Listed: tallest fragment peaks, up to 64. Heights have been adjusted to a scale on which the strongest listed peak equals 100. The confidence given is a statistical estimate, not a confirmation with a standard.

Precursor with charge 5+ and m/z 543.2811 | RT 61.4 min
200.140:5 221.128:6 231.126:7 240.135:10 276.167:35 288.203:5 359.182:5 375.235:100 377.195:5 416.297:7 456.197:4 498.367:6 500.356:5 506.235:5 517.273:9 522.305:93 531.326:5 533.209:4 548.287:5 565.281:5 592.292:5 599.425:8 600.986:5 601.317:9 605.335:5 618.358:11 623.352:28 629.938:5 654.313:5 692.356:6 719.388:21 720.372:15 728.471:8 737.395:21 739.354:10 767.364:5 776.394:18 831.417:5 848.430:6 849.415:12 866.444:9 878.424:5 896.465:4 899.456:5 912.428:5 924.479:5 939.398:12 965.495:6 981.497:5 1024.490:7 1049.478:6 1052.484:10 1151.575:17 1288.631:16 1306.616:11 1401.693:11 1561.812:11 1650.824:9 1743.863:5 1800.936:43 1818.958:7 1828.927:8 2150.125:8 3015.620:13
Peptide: EKHEGGFD[Carbamidomethyl]LVHIKDALENTFVTR [0.30]; or EKHE[Carbamidomethyl]GGFDLVHIKDALENTFVTR [0.05]; or something unlisted [0.65]
What each peak is for the leading candidate: 240.135 b2-H2O | 276.167 y2 | 375.235 y3 | 377.195 b3-H2O | 506.235 b4-H2O | 517.273 y9-NH3++ | 522.305 y4 | 605.335 y5-H2O | 623.352 y5 | 719.388 y6-H2O | 720.372 y6-NH3 | 737.395 y6 | 848.430 y7-H2O | 849.415 y7-NH3 | 866.444 y7 | 939.398 b8-H2O | 1052.484 b9-H2O | 1306.616 b11 | 1401.693 b12-H2O | 1828.927 b16-H2O

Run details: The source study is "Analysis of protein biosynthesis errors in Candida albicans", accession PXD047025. Sample source (organism): Candida albicans. The enzyme used for digestion was trypsin. The instrument in this experiment was Q Exactive.